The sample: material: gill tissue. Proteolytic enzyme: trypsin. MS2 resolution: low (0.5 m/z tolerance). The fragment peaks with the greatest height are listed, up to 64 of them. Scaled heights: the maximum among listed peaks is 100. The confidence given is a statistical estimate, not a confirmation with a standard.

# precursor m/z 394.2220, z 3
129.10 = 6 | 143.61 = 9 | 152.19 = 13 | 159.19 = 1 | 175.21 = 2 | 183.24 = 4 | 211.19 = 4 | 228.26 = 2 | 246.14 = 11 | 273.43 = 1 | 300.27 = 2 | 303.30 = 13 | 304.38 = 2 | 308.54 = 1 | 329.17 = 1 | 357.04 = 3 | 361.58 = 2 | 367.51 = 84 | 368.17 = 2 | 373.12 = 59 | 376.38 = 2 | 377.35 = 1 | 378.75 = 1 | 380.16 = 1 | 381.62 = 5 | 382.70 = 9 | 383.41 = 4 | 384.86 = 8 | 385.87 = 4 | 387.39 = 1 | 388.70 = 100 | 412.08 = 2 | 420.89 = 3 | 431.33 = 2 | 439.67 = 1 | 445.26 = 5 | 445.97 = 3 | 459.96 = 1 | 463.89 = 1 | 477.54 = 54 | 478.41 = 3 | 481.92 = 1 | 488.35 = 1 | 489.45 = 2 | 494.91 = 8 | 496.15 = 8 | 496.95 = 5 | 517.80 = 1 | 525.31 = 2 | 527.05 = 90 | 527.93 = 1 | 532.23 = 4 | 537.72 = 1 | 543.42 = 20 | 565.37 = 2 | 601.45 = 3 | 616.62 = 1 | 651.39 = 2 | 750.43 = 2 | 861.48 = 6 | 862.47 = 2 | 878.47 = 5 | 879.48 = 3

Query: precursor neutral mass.
1179.644 Da; that is (m/z − 1.00728) times 3.

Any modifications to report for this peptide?
Yes (oxidation on M5).

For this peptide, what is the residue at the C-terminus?
R, that is, arginine.

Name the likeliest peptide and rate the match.
KVLQM[Oxidation]FDKR, firm, 99%

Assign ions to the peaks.
152.19  y2++
175.21  y1
211.19  b2-NH3
228.26  b2
303.30  y2
373.12  b6-H2O++
382.70  b6++
420.89  y6++
477.54  y7++
527.05  y8++
878.47  b7
879.48  b7 13C

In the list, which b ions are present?
b2, b6 and b7.

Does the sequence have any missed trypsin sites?
Yes, 2; the enzyme did not cut after K1 and K8.